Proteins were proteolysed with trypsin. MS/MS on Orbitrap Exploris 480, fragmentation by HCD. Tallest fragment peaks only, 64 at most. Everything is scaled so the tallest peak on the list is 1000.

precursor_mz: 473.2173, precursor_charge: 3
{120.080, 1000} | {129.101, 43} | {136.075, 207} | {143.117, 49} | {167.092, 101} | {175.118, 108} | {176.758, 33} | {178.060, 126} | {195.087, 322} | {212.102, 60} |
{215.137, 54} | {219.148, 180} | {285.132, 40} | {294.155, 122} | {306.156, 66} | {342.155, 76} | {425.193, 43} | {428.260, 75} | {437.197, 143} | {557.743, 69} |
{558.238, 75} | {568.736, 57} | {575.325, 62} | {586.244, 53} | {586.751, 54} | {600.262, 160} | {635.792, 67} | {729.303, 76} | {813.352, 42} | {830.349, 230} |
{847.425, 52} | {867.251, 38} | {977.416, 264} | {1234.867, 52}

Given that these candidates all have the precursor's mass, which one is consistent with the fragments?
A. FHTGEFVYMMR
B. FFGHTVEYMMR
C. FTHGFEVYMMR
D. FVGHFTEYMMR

Answer: D
In terms of matched b and y ions, the counts are 6 for A, 6 for B, 5 for C and 10 for D.

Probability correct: 0.99
What each peak is: y(1) at 175.118, y(2) at 306.156, y(3) at 437.197, y(4) at 600.262, y(5) at 729.303, y(6) at 830.349, y(7) at 977.416, y(8)^2+ at 557.743, y(9)^2+ at 586.244, y(10)^2+ at 635.792, a(2) at 219.148, int. GH-CO at 167.092, int. GH at 195.087, int. HF at 285.132, int. VGH at 294.155, int. GHF at 342.155, immonium F at 120.080, immonium Y at 136.075, y(9)^2+ isotope at 586.751